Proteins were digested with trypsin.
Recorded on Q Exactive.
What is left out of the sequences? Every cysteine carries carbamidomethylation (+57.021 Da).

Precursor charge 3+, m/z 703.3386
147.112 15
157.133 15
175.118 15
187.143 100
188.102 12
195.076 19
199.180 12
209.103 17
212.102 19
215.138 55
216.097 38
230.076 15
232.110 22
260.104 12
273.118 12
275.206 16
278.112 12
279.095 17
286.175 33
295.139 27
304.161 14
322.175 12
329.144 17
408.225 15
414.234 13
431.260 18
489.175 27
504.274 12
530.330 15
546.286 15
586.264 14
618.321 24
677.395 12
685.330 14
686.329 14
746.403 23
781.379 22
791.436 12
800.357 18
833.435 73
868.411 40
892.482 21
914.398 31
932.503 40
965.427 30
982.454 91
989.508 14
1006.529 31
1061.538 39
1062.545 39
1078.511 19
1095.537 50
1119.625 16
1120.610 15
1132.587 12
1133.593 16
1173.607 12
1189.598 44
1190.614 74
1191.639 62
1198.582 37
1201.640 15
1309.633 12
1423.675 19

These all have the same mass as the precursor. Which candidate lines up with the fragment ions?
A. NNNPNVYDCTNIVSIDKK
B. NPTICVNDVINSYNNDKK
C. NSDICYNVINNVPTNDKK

Pick B, NPTICVNDVINSYNNDKK.

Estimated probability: 99%
Ion assignments:
147.112 y1
195.076 b2-NH3
212.102 b2
275.206 y2
295.139 b3-H2O
329.144 int(VND)
408.225 b4-H2O
414.234 int(VINS)
489.175 int(CVND)
504.274 y4
586.264 b5
618.321 y5
685.330 b6
781.379 y6
868.411 y7
914.398 b8
965.427 y8-NH3
982.454 y8
1078.511 y9-NH3
1095.537 y9
1309.633 y11
1423.675 y12